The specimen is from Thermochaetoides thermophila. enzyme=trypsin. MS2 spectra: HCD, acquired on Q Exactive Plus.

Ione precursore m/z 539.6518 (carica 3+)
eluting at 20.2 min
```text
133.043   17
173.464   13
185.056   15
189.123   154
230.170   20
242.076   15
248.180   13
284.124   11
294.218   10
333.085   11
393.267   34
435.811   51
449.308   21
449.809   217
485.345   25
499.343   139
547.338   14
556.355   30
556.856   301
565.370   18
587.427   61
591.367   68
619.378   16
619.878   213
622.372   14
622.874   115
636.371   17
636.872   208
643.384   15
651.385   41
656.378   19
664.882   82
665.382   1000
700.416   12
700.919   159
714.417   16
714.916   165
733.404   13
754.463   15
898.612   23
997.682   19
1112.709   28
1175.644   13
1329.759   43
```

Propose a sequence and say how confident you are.
(tmt)-K(tmt)PTIVDC(cam)GVVA
Confidence: 99%

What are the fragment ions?
133.043 = imm C(cam), 189.123 = y2+, 230.170 = whole tag, 294.218 = b1++, 333.085 = internal-DC(cam)G, 393.267 = b3++, 449.809 = b4++, 499.343 = b5++, 556.856 = b6++, 587.427 = b1+, 636.872 = b7++, 656.378 = b8-H2O++, 665.382 = b8++, 714.916 = b9++, 898.612 = b4+, 997.682 = b5+, 1112.709 = b6+, 1329.759 = b8+

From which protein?
Peptidyl-prolyl cis-trans isomerase (CTHT_0055370, G0SBZ8, Chaetomium thermophilum), residues 220 to 230.

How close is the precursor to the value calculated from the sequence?
The error is -2.3 ppm relative to the theoretical m/z of 539.6530.

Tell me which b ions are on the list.
b1, b3, b4, b5, b6, b7, b8 and b9.